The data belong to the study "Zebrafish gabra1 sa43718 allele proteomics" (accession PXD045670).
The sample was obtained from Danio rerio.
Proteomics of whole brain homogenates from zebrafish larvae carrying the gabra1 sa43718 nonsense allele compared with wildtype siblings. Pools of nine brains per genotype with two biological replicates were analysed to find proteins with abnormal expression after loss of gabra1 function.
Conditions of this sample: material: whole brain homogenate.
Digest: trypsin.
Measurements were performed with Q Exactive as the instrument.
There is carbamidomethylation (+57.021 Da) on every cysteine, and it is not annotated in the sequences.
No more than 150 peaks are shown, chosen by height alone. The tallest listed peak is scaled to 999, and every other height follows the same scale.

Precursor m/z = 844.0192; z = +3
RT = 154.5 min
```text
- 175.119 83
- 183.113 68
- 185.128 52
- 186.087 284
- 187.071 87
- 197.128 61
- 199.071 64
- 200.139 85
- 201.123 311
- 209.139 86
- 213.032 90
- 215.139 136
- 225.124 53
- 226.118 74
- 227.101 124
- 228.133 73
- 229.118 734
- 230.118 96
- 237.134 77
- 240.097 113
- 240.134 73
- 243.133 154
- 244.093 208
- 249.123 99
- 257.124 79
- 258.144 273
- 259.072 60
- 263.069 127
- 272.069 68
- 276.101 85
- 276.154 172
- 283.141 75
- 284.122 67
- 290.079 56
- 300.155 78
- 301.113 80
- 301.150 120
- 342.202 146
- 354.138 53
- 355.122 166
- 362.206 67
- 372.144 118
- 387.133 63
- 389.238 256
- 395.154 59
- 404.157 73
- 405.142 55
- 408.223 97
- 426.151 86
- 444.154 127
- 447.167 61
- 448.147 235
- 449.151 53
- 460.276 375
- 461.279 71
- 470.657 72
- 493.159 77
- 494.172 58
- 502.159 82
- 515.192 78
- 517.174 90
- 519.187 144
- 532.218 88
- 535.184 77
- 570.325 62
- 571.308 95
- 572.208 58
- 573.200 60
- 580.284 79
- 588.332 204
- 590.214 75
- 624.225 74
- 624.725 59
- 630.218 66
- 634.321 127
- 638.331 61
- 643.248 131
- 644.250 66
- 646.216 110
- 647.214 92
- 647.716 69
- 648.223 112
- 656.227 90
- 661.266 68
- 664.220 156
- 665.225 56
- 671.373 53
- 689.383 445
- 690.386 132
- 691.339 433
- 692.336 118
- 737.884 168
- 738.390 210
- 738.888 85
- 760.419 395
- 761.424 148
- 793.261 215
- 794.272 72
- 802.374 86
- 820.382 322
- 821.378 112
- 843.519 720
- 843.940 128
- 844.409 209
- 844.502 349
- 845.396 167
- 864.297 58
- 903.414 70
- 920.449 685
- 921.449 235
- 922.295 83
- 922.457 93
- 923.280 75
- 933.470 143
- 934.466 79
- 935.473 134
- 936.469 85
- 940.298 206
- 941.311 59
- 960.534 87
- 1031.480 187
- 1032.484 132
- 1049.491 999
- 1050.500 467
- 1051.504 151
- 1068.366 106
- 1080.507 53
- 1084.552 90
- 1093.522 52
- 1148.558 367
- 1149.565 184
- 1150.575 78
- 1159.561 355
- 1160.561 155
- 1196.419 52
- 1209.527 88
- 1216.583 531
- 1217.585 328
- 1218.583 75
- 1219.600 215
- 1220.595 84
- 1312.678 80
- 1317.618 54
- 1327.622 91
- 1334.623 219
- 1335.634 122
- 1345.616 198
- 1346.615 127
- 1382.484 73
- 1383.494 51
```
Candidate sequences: {"NADM(+15.99)SEEM(+15.99)QQDAVECATQALEK": "99%"}
Modifications: oxidation on M4 and oxidation on M8
Chemical formula: C98H160N28O44S3
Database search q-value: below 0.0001
Protein: Dynein light chain (dynll1, Q6PBH4)
Organism: Danio rerio
Order not fixed by the main ion series: N1-A2, E21-K22
Fragment assignments:
| m/z | ion |
|---|---|
| 1049.49 | y9 |
| 229.12 | VE internal |
| 920.45 | y8 |
| 1050.50 | y9 M+1 |
| 689.38 | y6 |
| 760.42 | y7 |
| 460.28 | y4 |
| 1148.56 | y10 |
| 201.12 | VE-CO internal |
| 186.09 | b2 |
| 258.14 | y2-H2O |
| 389.24 | y3 |
| 448.15 | b4 |
| 921.45 | y8 M+1 |
| 1334.62 | y12 |
| 793.26 | b7 |
| 1219.60 | y11 |
| 244.09 | QD internal |
| 940.30 | b8 |
| 588.33 | y5 |
| 1031.48 | y9-H2O |
| 1149.57 | y10 M+1 |
| 276.15 | y2 |
| 664.22 | b6 |
| 243.13 | LE internal |
| 1051.50 | y9 M+2 |
| 761.42 | y7 M+1 |
| 519.19 | M(+15.99)QQD internal |
| 215.14 | LE-CO internal |
| 690.39 | y6 M+1 |
| 1032.48 | y9-H2O M+1 |
| 263.07 | DM(+15.99) internal |
| 1335.63 | y12 M+1 |
| 301.15 | ATQ internal |
| 646.22 | b6-H2O |
| 1068.37 | b9 |
| 571.31 | y5-NH3 |
| 922.46 | y8 M+2 |
| 647.21 | b6-H2O M+1 |
| 517.17 | b5-H2O |
| 187.07 | AD internal |
| 276.10 | M(+15.99)Q internal |
| 1220.60 | y11 M+1 |
| 922.30 | b8-H2O |
| 301.11 | b3 |
| 257.12 | QQ internal |
| 300.16 | AVE internal |
| 1150.58 | y10 M+2 |
| 493.16 | M(+15.99)SEE internal |
| 535.18 | b5 |
| 923.28 | b8-NH3 |
| 283.14 | ATQ-H2O internal |
| 1382.48 | b12 |
| 404.16 | M(+15.99)QQ internal |
| 461.28 | y4 M+1 |
| 903.41 | y8-NH3 |
| 272.07 | EC-H2O internal |
| 387.13 | EM(+15.99)Q-H2O internal |
| 570.33 | y5-H2O |
| 290.08 | EC internal |
| 665.23 | b6 M+1 |
| 405.14 | EM(+15.99)Q internal |
| 225.12 | LE-H2O internal |
| 671.37 | y6-H2O |
| 449.15 | b4 M+1 |
| 1196.42 | b10 |
| 185.13 | AL internal |
| 1383.49 | b12 M+1 |